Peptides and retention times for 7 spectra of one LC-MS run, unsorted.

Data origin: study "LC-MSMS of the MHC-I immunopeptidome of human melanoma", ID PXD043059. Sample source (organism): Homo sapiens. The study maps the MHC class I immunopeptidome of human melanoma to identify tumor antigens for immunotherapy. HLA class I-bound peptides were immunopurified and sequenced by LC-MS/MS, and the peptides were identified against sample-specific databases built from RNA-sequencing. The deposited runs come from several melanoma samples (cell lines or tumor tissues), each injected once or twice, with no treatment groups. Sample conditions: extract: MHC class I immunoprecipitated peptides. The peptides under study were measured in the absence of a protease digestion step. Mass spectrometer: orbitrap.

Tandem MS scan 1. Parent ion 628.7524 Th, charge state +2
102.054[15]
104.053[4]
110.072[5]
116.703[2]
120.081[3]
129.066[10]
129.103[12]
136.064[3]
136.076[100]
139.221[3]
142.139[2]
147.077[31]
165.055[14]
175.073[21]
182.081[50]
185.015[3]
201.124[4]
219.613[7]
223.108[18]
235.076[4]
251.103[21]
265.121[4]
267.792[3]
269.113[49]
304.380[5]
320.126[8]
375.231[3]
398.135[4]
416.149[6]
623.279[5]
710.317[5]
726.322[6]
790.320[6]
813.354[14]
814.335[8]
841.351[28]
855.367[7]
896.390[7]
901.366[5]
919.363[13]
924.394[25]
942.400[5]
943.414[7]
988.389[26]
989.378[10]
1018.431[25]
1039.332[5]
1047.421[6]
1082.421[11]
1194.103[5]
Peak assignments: 136.076 [imm. Y]; 182.081 [y1]; 269.113 [y2]; 147.077 [a2]; 841.351 [b7]; 988.389 [b8]; 1018.431 [y8-CH4SO]; 924.394 [b8-CH4SO]; 251.103 [y2-H2O]; 175.073 [b2]; 102.054 [imm. E]; 813.354 [a7]; 919.363 [y7]; 1082.421 [y8]; 320.126 [b3-H2O]; 855.367 [y7-CH4SO]; 726.322 [y6-CH4SO]; 790.320 [y6]; 416.149 [y3]; 623.279 [b5]; 710.317 [b6]; 901.366 [y7-H2O]; 104.053 [imm. M]; 398.135 [y3-H2O]; 235.076 [M[+15.9949]S internal]
Leading candidate: SSYERSMM[+15.9949]SY
Assignment confidence: confident, 99%
Retention time: 42.0 min

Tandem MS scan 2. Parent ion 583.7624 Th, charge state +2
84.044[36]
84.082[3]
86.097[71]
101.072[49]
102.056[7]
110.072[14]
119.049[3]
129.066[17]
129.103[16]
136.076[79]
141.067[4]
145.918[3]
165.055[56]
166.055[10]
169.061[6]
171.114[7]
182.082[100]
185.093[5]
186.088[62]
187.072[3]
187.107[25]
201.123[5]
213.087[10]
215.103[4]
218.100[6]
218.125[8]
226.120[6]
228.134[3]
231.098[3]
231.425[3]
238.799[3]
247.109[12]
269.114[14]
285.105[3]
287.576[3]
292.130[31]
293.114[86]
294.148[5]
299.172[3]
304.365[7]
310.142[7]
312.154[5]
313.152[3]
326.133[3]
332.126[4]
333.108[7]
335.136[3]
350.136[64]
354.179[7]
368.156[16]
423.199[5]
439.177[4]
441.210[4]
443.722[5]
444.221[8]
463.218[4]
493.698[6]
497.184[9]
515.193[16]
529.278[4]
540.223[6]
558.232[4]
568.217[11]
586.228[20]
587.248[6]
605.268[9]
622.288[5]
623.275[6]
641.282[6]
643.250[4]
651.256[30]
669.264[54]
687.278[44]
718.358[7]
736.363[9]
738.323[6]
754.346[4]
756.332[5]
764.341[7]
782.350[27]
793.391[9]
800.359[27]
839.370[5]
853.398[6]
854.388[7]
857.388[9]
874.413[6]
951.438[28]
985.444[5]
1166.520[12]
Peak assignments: 182.082 [y1]; 293.114 [y2-NH3]; 136.076 [imm. Y]; 86.097 [imm. L/I]; 350.136 [y3-NH3]; 186.088 [GQ internal]; 669.264 [b6-H2O]; 101.072 [imm. Q]; 687.278 [b6]; 84.044 [imm. E-H2O]; 292.130 [y2-H2O]; 800.359 [b7]; 782.350 [b7-H2O]; 586.228 [b5]; 515.193 [b4]; 368.156 [b3]; 110.072 [imm. H]; 1166.520 [precursor]; 568.217 [b5-H2O]; 213.087 [b2-H2O]; 736.363 [b7-CH4SO]; 857.388 [b8]; 497.184 [b4-H2O]; 793.391 [b8-CH4SO]; 171.114 [LG internal]; 310.142 [y2]; 102.056 [a1]; 623.275 [b6-CH4SO]; 839.370 [b8-H2O]; 985.444 [b9]; 558.232 [a5]; 463.218 [y4-NH3]; 299.172 [LGQ internal]; 335.136 [b6-H2O++]; 231.098 [b2]
Leading candidate: ETHM[+15.9949]ATLGQY
Assignment confidence: confident, 99%
Retention time: 43.8 min

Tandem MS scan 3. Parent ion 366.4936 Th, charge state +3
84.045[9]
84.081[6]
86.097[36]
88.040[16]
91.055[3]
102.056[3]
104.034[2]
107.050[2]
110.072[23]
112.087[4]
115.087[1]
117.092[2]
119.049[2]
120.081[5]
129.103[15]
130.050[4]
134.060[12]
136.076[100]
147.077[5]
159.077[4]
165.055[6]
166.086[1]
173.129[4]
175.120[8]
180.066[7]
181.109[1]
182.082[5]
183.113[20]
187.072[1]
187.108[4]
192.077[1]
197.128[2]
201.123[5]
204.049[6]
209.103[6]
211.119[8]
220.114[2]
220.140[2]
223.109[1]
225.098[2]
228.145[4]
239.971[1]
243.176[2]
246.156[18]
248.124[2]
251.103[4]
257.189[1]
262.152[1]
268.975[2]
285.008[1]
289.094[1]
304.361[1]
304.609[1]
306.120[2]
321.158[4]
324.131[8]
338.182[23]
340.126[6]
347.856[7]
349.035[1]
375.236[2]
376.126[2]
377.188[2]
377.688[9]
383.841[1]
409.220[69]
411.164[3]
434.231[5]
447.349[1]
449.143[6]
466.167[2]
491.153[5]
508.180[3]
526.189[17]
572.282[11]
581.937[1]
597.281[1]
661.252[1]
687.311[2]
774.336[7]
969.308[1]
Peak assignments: 136.076 [imm. Y]; 409.220 [y3]; 338.182 [y2]; 110.072 [imm. H]; 526.189 [b5]; 88.040 [a1]; 572.282 [y4]; 324.131 [b3]; 774.336 [y6]; 209.103 [AH internal]; 340.126 [HSD internal]; 182.082 [y1]; 228.145 [AR internal]; 159.077 [a2]; 321.158 [y2-NH3]; 112.087 [imm. R-NH3]; 508.180 [b5-H2O]; 411.164 [b4]; 306.120 [b3-H2O]; 225.098 [HS internal]; 687.311 [y5]; 181.109 [AH-CO internal]; 187.072 [b2]
Leading candidate: DAHSDYARY
Assignment confidence: confident, 99%
Retention time: 32.5 min

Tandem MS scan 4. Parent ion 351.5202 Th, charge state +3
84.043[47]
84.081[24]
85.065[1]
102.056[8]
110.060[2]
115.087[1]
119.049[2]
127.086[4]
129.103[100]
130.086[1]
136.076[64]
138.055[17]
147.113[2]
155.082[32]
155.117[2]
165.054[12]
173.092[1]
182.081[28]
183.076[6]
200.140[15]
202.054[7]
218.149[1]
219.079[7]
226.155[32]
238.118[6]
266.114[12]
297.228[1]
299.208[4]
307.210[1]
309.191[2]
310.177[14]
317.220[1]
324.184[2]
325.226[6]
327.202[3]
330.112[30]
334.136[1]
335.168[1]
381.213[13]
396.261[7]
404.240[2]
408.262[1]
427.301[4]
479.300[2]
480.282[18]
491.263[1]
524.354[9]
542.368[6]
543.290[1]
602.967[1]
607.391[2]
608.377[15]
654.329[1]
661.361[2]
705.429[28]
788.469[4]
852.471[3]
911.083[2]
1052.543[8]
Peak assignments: 136.076 [imm. Y]; 84.043 [imm. E-H2O]; 330.112 [b3-H2O]; 705.429 [y6]; 182.081 [y1]; 84.081 [imm. K-NH3]; 480.282 [y4]; 608.377 [y5]; 310.177 [y2]; 381.213 [y3]; 524.354 [PKVAK internal]; 1052.543 [precursor]; 102.056 [a1]; 396.261 [PKVA internal]; 183.076 [b2-H2O]; 325.226 [PKV internal]; 427.301 [KVAK internal]; 299.208 [KVA internal]; 788.469 [y7-CH4SO]; 852.471 [y7]; 654.329 [b6-H2O]; 173.092 [a2]
Leading candidate: EAM[+15.9949]PKVAKY
Assignment confidence: confident, 99%
Retention time: 29.9 min

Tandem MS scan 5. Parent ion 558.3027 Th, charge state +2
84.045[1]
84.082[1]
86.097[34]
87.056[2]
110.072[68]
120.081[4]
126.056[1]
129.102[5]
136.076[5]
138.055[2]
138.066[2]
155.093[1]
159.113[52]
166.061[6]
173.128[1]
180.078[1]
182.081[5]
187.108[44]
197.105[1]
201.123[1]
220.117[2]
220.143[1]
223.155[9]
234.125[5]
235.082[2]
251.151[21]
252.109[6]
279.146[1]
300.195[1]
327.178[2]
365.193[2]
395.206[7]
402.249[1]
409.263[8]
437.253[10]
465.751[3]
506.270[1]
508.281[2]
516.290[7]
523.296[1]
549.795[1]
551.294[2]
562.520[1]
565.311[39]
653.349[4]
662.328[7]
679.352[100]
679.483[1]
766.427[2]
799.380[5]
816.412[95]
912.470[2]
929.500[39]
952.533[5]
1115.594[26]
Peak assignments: 679.352 [y6]; 816.412 [y7]; 110.072 [imm. H]; 159.113 [a2]; 187.108 [b2]; 565.311 [y5]; 929.500 [y8]; 86.097 [imm. L/I]; 1115.594 [precursor]; 251.151 [LH internal]; 437.253 [b4]; 223.155 [LH-CO internal]; 395.206 [y3]; 662.328 [y6-NH3]; 252.109 [HN internal]; 799.380 [y7-NH3]; 136.076 [imm. Y]; 182.081 [y1]; 365.193 [LHN internal]; 551.294 [b5]; 87.056 [imm. N]; 912.470 [y8-NH3]; 506.270 [y9-NH3++]; 300.195 [b3]; 549.795 [precursor-NH3++]; 523.296 [a5]
Leading candidate: SVLHNGLGRY
Assignment confidence: confident, 99%
Retention time: 45.8 min

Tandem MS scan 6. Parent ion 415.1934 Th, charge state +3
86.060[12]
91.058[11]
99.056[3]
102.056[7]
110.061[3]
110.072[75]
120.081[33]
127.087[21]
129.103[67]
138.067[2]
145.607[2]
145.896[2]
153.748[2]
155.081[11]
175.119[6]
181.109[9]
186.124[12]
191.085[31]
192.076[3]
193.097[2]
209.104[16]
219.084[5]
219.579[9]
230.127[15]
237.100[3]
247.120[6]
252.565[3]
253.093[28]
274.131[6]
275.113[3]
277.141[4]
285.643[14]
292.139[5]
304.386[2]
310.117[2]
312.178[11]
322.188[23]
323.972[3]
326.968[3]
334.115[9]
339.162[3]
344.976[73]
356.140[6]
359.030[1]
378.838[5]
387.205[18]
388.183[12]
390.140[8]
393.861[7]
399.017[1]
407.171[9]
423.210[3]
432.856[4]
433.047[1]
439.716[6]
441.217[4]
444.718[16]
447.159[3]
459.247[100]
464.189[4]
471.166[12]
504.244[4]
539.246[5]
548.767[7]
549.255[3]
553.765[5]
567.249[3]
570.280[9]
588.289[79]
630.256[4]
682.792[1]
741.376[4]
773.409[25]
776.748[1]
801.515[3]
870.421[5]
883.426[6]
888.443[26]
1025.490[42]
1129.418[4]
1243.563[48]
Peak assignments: 459.247 [y3]; 588.289 [y4]; 110.072 [imm. H]; 1243.563 [precursor]; 1025.490 [y8]; 120.081 [imm. F]; 191.085 [a2]; 253.093 [HD internal]; 888.443 [y7]; 773.409 [y6]; 322.188 [y2]; 387.205 [y6++]; 444.718 [y7++]; 209.104 [AH internal]; 230.127 [y3++]; 285.643 [y4-H2O++]; 186.124 [GK internal]; 471.166 [b4]; 155.081 [b2-CH4SO]; 181.109 [AH-CO internal]; 407.171 [b4-CH4SO]; 570.280 [y4-H2O]; 102.056 [imm. E]; 393.861 [precursor-CH4SO+++]; 548.767 [y9++]; 356.140 [b3]; 870.421 [y7-H2O]; 292.139 [b3-CH4SO]; 464.189 [b5-CH4SO]; 504.244 [y8-H2O++]; 423.210 [EHR internal]; 310.117 [HDG internal]
Leading candidate: M[+15.9949]AHDGKEHRF
Assignment confidence: confident, 99%
Retention time: 12.3 min

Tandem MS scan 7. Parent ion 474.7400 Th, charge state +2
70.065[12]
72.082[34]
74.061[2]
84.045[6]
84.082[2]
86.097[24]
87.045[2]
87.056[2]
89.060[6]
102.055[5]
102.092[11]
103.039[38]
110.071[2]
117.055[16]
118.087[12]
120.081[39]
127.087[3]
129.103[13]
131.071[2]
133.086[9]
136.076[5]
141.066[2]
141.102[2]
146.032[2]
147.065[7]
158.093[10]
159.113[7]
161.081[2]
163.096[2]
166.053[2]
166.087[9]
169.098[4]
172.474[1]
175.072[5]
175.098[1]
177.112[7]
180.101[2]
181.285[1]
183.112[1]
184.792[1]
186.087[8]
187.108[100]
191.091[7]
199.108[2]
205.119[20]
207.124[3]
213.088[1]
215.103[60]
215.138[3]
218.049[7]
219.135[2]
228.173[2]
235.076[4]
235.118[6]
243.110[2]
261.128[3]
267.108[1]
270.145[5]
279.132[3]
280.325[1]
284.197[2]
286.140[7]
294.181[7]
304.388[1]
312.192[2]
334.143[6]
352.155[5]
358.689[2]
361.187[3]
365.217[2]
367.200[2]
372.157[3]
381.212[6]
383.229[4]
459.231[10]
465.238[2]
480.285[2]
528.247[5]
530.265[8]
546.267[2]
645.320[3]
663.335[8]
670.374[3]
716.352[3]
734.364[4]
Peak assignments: 187.108 [a2]; 215.103 [b2]; 72.082 [imm. V]; 86.097 [imm. L/I]; 205.119 [y2]; 118.087 [y1]; 70.065 [imm. P]; 663.335 [y6]; 294.181 [PTL-H2O internal]; 286.140 [b3]; 334.143 [y3-H2O]; 352.155 [y3]; 270.145 [APT internal]; 734.364 [y7]; 169.098 [AP internal]; 235.076 [M[+15.9949]S internal]; 383.229 [APTL internal]; 645.320 [y6-H2O]; 215.138 [TL internal]; 261.128 [LM[+15.9949] internal]; 670.374 [y7-CH4SO]; 199.108 [PT internal]; 141.102 [AP-CO internal]; 312.192 [PTL internal]; 74.061 [imm. T]; 465.238 [y4]
Leading candidate: DVAPTLM[+15.9949]SV
Assignment confidence: confident, 99%
Retention time: 69.1 min